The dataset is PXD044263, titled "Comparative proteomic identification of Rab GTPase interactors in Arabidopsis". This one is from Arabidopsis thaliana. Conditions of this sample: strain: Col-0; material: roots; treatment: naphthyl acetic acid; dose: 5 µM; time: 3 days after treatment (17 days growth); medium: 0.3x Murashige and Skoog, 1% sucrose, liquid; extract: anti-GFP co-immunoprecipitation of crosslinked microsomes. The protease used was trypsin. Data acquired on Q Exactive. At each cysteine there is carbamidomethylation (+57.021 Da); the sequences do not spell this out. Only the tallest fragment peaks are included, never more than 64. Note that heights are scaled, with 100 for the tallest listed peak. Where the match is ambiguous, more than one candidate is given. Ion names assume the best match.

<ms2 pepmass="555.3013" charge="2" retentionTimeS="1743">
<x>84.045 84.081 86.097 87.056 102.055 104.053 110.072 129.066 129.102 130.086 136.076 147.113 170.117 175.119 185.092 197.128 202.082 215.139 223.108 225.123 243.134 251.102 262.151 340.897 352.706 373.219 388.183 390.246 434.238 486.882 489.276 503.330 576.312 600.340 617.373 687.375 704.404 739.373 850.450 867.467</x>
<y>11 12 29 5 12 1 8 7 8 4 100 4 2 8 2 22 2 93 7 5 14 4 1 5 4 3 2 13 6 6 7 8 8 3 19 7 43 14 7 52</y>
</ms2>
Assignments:
imm E-H2O	84.045
imm K-NH3	84.081
imm L/I	86.097
imm N	87.056
a1	102.055
y1-H2O	129.102
y1-NH3	130.086
imm Y	136.076
y1	147.113
internal SN	202.082
a2	215.139
internal YS-CO	223.108
b2-H2O	225.123
b2	243.134
internal YS	251.102
y6 2+	352.706
y3-NH3	373.219
b3-H2O	388.183
y3	390.246
y7 2+	434.238
y4	503.330
y5	617.373
y6-NH3	687.375
y6	704.404
y7-NH3	850.450
y7	867.467
Top hit: EIYSNISRK
Match confidence: 99%
Modified residues: none
Formula: C48H80N14O16
Precursor mass error: +0.3 ppm
Share of listed intensity explained: 83%
Backbone bonds with an ion: 6 of 8
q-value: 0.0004
Observed mass: 1108.588 Da